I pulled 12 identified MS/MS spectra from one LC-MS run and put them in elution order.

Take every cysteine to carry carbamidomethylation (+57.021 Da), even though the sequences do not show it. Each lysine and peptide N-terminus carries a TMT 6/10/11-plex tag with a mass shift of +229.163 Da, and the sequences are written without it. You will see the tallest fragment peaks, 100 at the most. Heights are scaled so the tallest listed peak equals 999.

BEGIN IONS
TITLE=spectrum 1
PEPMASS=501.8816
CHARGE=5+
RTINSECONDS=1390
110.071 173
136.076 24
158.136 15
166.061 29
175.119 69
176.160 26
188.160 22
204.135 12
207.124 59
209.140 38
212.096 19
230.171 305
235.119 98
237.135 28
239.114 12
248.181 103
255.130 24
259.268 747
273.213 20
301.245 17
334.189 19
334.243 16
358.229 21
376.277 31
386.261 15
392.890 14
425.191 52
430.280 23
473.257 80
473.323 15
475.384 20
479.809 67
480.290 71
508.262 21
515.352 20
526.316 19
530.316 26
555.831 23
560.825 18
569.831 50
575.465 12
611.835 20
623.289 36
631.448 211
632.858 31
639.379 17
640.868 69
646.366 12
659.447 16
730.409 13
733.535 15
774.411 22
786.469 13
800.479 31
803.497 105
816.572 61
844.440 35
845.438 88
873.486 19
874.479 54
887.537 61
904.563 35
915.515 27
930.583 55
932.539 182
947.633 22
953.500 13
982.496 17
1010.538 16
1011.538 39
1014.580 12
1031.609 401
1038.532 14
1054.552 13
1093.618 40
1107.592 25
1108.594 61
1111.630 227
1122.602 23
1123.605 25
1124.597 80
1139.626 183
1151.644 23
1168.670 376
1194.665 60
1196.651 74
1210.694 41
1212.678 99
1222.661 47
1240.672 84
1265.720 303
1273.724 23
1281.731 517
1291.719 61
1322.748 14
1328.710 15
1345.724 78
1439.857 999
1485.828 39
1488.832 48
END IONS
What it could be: {"QDGKDHTPHVEGDVKR": "confident, 99%"}
Elemental formula: C99[13C]12H180N29[15N]3O33
Calculated monoisotopic mass: 2504.3704 Da
Bonds covered: 11 of 15
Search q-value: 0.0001
From protein: Catalase X (katX, P94377)
Matched peaks:
Imm-H	110.071
y(1)	175.119
whole tag	230.171
int. PHV	334.189
b(1)	358.229
b(2)	473.257
y(2)-NH3	515.352
int. DGK	530.316
b(7)-H2O++	611.835
y(3)	631.448
y(5)-NH3	786.469
y(5)	803.497
b(4)	887.537
y(6)-NH3	915.515
y(6)	932.539
y(7)-NH3	1014.580
y(7)	1031.609
a(6)	1111.630
b(6)-NH3	1122.602
b(6)-NH3 M+1	1123.605
b(6)	1139.626
y(8)-NH3	1151.644
y(8)	1168.670
a(7)	1212.678
b(7)-H2O	1222.661
b(7)	1240.672
y(9)	1265.720
y(11)-H2O	1485.828

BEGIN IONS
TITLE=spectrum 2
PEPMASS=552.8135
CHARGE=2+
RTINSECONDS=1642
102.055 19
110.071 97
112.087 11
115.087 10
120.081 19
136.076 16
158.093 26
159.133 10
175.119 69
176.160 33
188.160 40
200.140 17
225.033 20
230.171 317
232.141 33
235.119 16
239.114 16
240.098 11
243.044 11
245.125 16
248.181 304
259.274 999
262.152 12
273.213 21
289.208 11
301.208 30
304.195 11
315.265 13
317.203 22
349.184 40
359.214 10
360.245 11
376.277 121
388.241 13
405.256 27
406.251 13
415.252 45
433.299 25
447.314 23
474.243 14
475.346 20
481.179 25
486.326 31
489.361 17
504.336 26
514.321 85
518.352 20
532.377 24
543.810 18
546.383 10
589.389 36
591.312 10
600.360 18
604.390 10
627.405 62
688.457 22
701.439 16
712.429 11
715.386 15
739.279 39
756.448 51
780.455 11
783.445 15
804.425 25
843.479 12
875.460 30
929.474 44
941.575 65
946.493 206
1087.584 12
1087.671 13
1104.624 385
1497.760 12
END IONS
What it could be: {"ANVLESSR": "fairly confident, 90%"}
Elemental formula: C43[13C]4H82N13[15N]O16
Calculated monoisotopic mass: 1103.6138 Da
Bonds covered: 7 of 7
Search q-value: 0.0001
From protein: 3-isopropylmalate dehydrogenase (leuB, P05645)
Matched peaks:
Imm-E	102.055
Imm-R-NH3	112.087
y(1)-NH3	158.093
y(1)	175.119
whole tag	230.171
y(2)-NH3	245.125
y(2)	262.152
a(1)	273.213
b(1)	301.208
y(3)	349.184
b(2)	415.252
a(3)	486.326
b(3)	514.321
precursor-H2O++	543.810
y(5)	591.312
b(4)	627.405
b(5)	756.448
y(7)	804.425
b(6)	843.479
precursor	1104.624

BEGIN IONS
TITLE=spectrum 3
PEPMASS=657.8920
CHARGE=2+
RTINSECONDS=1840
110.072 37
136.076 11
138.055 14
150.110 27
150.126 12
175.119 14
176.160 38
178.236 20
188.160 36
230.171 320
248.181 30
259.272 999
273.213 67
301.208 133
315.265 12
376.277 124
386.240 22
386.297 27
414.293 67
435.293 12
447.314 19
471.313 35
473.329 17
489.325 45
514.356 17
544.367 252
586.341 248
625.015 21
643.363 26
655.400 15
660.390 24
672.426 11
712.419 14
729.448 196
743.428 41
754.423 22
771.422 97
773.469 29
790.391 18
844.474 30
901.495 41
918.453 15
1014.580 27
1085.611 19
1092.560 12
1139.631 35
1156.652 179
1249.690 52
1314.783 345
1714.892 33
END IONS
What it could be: {"LNDAQAPK": "fairly confident, 90%"}
Elemental formula: C52[13C]8H101N13[15N]2O17
Calculated monoisotopic mass: 1313.7709 Da
Bonds covered: 4 of 7
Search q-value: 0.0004
From protein: Immunoglobulin G-binding protein A (spa, P38507)
Matched peaks:
whole tag	230.171
y(1)	376.277
y(2)	473.329
y(3)	544.367
b(4)	643.363
y(4)-NH3	655.400
y(4)	672.426
a(5)	743.428
b(5)	771.422
precursor	1314.783

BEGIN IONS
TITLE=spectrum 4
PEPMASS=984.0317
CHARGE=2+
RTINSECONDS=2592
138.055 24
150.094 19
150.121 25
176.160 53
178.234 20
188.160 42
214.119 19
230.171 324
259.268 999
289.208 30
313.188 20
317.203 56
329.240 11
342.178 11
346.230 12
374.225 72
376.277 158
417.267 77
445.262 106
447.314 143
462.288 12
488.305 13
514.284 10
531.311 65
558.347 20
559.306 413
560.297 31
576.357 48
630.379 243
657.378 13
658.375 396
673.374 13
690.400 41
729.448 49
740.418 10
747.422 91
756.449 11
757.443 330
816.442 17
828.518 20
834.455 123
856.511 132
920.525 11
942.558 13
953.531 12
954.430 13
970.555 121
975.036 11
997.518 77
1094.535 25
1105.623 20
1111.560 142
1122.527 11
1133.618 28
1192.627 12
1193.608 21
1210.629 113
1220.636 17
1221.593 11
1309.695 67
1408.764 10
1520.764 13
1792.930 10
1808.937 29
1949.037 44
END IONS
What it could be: {"SGANVVVNYSGNEAK": "confident, 99%"}
Elemental formula: C79[13C]8H141N21[15N]2O28
Calculated monoisotopic mass: 1966.0525 Da
Bonds covered: 14 of 14
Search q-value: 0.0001
From protein: 3-oxoacyl-[acyl-carrier-protein] reductase FabG (fabG, P51831)
Matched peaks:
int. NV	214.119
whole tag	230.171
a(1)	289.208
int. NVV	313.188
b(1)	317.203
int. GANV	342.178
a(2)	346.230
b(2)	374.225
y(1)	376.277
a(3)	417.267
b(3)	445.262
y(2)	447.314
a(4)	531.311
y(3)-H2O	558.347
b(4)	559.306
y(3)	576.357
a(5)	630.379
b(5)	658.375
y(4)-NH3	673.374
y(4)	690.400
a(6)	729.448
b(6)-NH3	740.418
y(5)	747.422
b(6)	757.443
y(6)-H2O	816.442
a(7)	828.518
y(6)	834.455
b(7)	856.511
a(8)	942.558
b(8)-NH3	953.531
b(8)	970.555
precursor-H2O++	975.036
y(7)	997.518
y(8)-NH3	1094.535
a(9)	1105.623
y(8)	1111.560
b(9)	1133.618
y(9)-H2O	1192.627
y(9)-NH3	1193.608
y(9)	1210.629
y(10)	1309.695
y(11)	1408.764
b(13)	1520.764

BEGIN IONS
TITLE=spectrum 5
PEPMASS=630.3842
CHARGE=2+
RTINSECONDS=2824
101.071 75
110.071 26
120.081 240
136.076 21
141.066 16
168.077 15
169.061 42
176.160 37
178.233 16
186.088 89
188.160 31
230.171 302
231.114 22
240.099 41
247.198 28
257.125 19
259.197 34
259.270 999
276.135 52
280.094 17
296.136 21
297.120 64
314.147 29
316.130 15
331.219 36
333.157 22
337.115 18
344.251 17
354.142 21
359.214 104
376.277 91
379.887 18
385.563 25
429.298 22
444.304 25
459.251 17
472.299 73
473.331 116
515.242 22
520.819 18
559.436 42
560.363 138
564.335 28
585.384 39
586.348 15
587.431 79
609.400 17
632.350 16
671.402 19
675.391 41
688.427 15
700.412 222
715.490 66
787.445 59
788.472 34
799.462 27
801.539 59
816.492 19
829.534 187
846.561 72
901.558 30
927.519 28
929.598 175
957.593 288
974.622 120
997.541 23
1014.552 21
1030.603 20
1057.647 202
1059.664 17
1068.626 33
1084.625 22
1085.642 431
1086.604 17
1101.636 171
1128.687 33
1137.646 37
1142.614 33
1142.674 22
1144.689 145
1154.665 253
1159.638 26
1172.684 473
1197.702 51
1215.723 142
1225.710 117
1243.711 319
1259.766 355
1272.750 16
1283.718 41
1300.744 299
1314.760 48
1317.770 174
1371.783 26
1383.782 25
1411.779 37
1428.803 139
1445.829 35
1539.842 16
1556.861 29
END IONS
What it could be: {"ELLDSPK": "fairly confident, 90%"}
Elemental formula: C51[13C]8H100N10[15N]2O17
Calculated monoisotopic mass: 1258.7538 Da
Bonds covered: 6 of 6
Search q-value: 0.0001
From protein: Methionyl-tRNA formyltransferase (fmt, P94463)
Matched peaks:
whole tag	230.171
a(1)	331.219
b(1)	359.214
y(1)	376.277
a(2)	444.304
b(2)	472.299
y(2)	473.331
y(3)	560.363
b(3)	585.384
y(4)	675.391
b(4)	700.412
b(5)	787.445
y(5)	788.472
y(6)	901.558
precursor	1259.766

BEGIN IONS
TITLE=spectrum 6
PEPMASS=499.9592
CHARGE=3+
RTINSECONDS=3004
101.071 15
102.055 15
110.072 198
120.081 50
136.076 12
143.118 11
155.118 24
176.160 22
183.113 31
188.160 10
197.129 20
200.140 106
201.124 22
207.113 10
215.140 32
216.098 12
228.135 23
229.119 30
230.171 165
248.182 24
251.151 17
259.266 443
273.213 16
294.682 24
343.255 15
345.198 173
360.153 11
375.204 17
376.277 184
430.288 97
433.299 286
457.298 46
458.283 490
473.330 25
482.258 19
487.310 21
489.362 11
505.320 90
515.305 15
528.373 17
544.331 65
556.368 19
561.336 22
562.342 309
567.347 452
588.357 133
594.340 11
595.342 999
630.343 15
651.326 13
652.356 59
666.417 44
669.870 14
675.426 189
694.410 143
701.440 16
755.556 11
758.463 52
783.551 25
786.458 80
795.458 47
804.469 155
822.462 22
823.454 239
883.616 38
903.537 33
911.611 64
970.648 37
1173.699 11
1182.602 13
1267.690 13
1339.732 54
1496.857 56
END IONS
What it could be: {"DLHVEIEGK": "confident, 99%"}
Elemental formula: C61[13C]8H114N14[15N]2O20
Calculated monoisotopic mass: 1496.8604 Da
Bonds covered: 8 of 8
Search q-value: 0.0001
From protein: Vegetative protein 296 (sufC, P80866)
Matched peaks:
Imm-E	102.055
Imm-H	110.072
int. VE-CO	201.124
int. VE	229.119
whole tag	230.171
int. LH	251.151
b(1)	345.198
y(1)	376.277
a(2)	430.288
y(2)	433.299
b(2)	458.283
y(3)-H2O	544.331
y(3)	562.342
a(3)	567.347
b(3)	595.342
a(4)	666.417
y(4)	675.426
b(4)	694.410
y(5)-H2O	786.458
a(5)	795.458
y(5)	804.469
b(5)	823.454
y(6)	903.537

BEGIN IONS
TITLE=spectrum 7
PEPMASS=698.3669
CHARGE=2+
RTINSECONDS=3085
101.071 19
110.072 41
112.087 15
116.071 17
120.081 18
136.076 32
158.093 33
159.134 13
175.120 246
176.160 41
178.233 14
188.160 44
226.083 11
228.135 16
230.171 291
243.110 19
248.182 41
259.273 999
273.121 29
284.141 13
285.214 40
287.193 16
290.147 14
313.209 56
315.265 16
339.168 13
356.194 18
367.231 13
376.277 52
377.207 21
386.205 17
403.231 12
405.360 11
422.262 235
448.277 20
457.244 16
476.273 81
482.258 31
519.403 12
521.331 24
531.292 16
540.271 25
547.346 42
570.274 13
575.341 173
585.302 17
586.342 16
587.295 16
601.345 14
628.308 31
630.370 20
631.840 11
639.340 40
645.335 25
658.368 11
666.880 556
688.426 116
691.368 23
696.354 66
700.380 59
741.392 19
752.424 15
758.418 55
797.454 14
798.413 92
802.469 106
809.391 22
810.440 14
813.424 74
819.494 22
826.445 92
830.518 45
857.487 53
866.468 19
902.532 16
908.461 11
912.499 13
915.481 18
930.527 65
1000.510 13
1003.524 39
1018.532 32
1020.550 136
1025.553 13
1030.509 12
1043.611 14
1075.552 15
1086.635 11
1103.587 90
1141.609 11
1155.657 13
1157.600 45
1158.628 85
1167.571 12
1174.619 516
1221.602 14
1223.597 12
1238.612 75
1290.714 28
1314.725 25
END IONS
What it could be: {"HDVDLPWER": "fairly confident, 90%"}
Elemental formula: C60[13C]4H95N16[15N]O18
Calculated monoisotopic mass: 1394.7146 Da
Bonds covered: 5 of 8
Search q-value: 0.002
From protein: S-adenosylmethionine synthase (metK, P54419)
Matched peaks:
Imm-H	110.072
Imm-R-NH3	112.087
y(1)-NH3	158.093
y(1)	175.120
whole tag	230.171
b(1)	367.231
b(2)	482.258
y(4)-NH3	570.274
y(4)	587.295
b(4)	696.354
y(5)	700.380
Likely also present: M(ox)YVLNQLDR, 2+, precursor 698.88. Ions: y(2) 290.147, y(3) 403.231, y(4) 531.292, b(2) 540.271, b(3) 639.340, y(5) 645.335, b(4) 752.424, y(6) 758.418, y(7) 857.487, b(5) 866.468, y(8) 1020.550

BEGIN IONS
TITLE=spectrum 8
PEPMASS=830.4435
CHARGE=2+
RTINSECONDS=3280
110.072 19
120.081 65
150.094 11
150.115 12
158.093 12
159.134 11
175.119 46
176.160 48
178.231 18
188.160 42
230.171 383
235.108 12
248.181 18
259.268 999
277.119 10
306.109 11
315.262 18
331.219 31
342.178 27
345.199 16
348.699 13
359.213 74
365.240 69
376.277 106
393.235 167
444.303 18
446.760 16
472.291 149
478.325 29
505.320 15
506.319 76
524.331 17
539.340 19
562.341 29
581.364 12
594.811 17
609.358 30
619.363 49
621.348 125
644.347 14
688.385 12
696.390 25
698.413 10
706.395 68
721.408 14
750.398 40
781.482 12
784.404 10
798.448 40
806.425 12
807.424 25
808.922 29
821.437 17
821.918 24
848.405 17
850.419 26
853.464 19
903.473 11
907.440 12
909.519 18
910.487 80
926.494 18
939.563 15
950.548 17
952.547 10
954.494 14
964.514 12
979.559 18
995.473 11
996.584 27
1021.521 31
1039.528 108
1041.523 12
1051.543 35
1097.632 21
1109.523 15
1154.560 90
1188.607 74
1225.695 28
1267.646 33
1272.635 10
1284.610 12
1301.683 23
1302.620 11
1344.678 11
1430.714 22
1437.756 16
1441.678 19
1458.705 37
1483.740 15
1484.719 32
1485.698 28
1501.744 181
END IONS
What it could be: {"YLNEGFSGGEK selected as M+1": "fairly confident, 90%"}
Elemental formula: C69[13C]8H117N15[15N]2O23
Calculated monoisotopic mass: 1657.8717 Da
Bonds covered: 10 of 10
Matched peaks:
Imm-F	120.081
whole tag	230.171
a(1)	365.240
y(1)	376.277
b(1)	393.235
a(2)	478.325
y(2)	505.320
b(2)	506.319
y(3)	562.341
y(4)	619.363
y(5)-H2O	688.385
y(5)	706.395
b(5)	806.425
b(5) M+1	807.424
precursor-NH3++	821.437
y(6)	853.464
y(7)	910.487
y(8)-H2O	1021.521
y(8)	1039.528

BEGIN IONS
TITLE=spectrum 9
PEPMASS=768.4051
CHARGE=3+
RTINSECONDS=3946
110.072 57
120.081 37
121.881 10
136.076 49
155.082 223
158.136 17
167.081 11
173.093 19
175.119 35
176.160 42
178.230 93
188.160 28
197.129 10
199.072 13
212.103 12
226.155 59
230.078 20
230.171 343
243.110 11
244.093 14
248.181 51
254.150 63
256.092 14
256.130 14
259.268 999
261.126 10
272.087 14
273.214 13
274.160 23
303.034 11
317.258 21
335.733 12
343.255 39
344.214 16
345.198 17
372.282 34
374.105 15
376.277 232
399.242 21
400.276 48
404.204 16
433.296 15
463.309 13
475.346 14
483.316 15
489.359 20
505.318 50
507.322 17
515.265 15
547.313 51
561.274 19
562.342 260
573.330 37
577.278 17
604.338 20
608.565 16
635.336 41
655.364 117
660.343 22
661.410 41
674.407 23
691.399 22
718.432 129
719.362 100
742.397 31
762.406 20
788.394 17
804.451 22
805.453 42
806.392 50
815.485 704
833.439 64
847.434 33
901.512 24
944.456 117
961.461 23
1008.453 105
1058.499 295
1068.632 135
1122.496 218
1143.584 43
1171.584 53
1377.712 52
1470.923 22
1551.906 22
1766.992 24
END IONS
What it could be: {"GLM(ox)GDSSDNIPGVPGVGEK": "confident, 99%"}
Elemental formula: C92[13C]8H165N23[15N]2O34S
Calculated monoisotopic mass: 2302.1881 Da
Bonds covered: 14 of 18
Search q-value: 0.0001
From protein: DNA polymerase I (polA, O34996)
Matched peaks:
whole tag	230.171
int. PGV	254.150
a(2)	372.282
y(1)	376.277
y(6)-H2O++	399.242
b(2)	400.276
b(3)-CH4SO	483.316
y(2)	505.318
b(3)	547.313
y(3)	562.342
b(4)	604.338
b(5)-CH4SO	655.364
y(4)	661.410
y(5)	718.432
b(5)	719.362
b(6)-CH4SO	742.397
precursor-H2O+++	762.406
b(6)	806.392
y(6)	815.485
b(8)-CH4SO	944.456
b(8)	1008.453
b(9)-CH4SO	1058.499
y(9)	1068.632
b(9)	1122.496
b(10)-CH4SO	1171.584

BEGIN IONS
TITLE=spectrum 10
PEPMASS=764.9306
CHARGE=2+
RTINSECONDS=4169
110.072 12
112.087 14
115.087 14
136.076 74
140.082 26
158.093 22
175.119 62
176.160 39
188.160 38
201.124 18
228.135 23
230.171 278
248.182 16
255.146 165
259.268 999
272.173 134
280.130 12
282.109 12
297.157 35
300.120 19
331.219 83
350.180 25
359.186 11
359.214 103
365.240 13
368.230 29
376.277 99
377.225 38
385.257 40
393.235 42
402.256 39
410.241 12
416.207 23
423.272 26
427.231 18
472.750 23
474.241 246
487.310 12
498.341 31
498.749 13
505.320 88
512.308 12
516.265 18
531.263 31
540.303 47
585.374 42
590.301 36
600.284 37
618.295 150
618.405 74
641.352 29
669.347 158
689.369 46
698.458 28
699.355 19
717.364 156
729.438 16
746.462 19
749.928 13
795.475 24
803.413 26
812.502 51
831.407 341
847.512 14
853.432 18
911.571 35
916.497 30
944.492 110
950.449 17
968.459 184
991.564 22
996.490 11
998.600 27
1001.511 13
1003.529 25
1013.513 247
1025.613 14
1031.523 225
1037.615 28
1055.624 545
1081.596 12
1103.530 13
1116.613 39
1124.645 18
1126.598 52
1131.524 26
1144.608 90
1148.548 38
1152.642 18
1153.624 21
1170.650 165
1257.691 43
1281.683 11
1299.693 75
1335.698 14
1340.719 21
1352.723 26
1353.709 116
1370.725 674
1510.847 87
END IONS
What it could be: {"EDGSVNLSLLPR": "confident, 99%"}
Elemental formula: C63[13C]4H114N17[15N]O22
Calculated monoisotopic mass: 1527.8460 Da
Bonds covered: 11 of 11
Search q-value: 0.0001
From protein: Uncharacterized protein YitL (yitL, O06747)
Matched peaks:
Imm-R-NH3	112.087
y(1)-NH3	158.093
y(1)	175.119
int. LS	201.124
int. NL	228.135
whole tag	230.171
y(2)-NH3	255.146
y(2)	272.173
a(1)	331.219
b(1)	359.214
y(3)-NH3	368.230
y(3)	385.257
b(2)	474.241
y(4)	498.341
b(3)	531.263
y(5)	585.374
a(4)	590.301
b(4)-H2O	600.284
b(4)	618.295
a(5)	689.369
y(6)	698.458
b(5)-H2O	699.355
b(5)	717.364
y(7)-NH3	795.475
a(6)	803.413
y(7)	812.502
b(6)	831.407
y(8)	911.571
a(7)	916.497
b(7)	944.492
y(9)	998.600
a(8)	1003.529
b(8)-H2O	1013.513
b(8)	1031.523
y(10)-H2O	1037.615
y(10)	1055.624
a(9)	1116.613
b(9)-H2O	1126.598
b(9)	1144.608
y(11)-H2O	1152.642
y(11)-NH3	1153.624
y(11)	1170.650
b(10)	1257.691

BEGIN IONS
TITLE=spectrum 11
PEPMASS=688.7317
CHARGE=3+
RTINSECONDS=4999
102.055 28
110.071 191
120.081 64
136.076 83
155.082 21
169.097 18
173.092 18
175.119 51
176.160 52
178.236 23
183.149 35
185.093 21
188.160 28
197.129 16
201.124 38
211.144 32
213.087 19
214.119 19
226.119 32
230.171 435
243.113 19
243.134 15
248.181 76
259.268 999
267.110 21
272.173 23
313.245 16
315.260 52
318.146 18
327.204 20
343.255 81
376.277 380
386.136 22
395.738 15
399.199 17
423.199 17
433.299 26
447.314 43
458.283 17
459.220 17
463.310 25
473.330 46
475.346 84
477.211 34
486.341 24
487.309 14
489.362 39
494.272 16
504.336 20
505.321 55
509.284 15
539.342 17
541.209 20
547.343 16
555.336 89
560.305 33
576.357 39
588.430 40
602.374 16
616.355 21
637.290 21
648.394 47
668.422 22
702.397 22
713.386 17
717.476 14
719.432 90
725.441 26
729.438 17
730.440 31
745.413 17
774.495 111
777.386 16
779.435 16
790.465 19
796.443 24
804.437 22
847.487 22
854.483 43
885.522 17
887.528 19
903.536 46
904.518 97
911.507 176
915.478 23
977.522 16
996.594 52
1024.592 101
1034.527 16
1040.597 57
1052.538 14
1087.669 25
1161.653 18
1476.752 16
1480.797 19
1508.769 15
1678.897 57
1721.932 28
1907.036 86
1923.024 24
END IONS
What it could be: {"LPDIGEGIHEGEIVK": "confident, 99%"}
Elemental formula: C87[13C]8H156N20[15N]2O28
Calculated monoisotopic mass: 2063.1669 Da
Bonds covered: 13 of 14
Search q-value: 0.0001
From protein: Dihydrolipoyllysine-residue acetyltransferase component of pyruvate dehydrogenase complex (pdhC, P21883)
Matched peaks:
Imm-E	102.055
Imm-H	110.071
whole tag	230.171
a(1)	315.260
b(1)	343.255
y(1)	376.277
y(2)	475.346
b(3)	555.336
y(3)	588.430
b(4)	668.422
y(4)	717.476
b(5)	725.441
y(5)	774.495
y(13)-NH3++	804.437
b(6)	854.483
y(6)-H2O	885.522
y(6)	903.536
b(7)	911.507
a(8)	996.594
b(8)	1024.592
y(7)	1040.597
b(9)	1161.653
b(12)	1476.752
y(14)	1721.932

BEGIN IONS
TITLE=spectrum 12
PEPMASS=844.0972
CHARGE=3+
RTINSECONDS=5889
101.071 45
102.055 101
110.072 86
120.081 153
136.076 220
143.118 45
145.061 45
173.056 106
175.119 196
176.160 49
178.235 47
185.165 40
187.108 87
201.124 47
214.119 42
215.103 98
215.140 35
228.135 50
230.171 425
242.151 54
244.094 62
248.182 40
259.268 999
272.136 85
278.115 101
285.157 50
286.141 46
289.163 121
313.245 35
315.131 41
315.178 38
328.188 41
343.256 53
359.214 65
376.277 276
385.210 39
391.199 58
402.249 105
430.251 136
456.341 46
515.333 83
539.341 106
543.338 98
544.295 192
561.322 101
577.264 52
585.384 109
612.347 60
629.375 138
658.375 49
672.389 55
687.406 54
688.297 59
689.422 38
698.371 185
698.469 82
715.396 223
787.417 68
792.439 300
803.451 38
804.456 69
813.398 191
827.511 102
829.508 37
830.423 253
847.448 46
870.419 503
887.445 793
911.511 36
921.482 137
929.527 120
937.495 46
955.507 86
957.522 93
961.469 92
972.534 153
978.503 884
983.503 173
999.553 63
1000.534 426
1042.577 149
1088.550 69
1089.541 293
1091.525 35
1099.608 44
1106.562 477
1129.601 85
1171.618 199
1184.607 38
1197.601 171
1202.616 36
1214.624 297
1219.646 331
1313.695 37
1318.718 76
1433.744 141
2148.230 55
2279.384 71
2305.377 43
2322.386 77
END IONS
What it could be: {"LIELEGDEQALEDCFYK": "fairly confident, 90%"}
Elemental formula: C107[13C]8H178N22[15N]2O37S
Calculated monoisotopic mass: 2529.2715 Da
Bonds covered: 9 of 16
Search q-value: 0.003
From protein: Phosphoglucomutase (pgcA, P18159)
Matched peaks:
Imm-Q	101.071
Imm-E	102.055
Imm-F	120.081
Imm-Y	136.076
whole tag	230.171
b(1)	343.256
y(1)	376.277
b(2)	456.341
y(2)	539.341
b(3)	585.384
b(4)	698.469
b(5)	827.511
y(5)	961.469
b(7)	999.553

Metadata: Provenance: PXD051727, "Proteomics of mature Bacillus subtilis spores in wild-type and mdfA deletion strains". The sample was prepared from Bacillus subtilis PY79. Cleavage enzyme: trypsin. Instrument used: Orbitrap Fusion.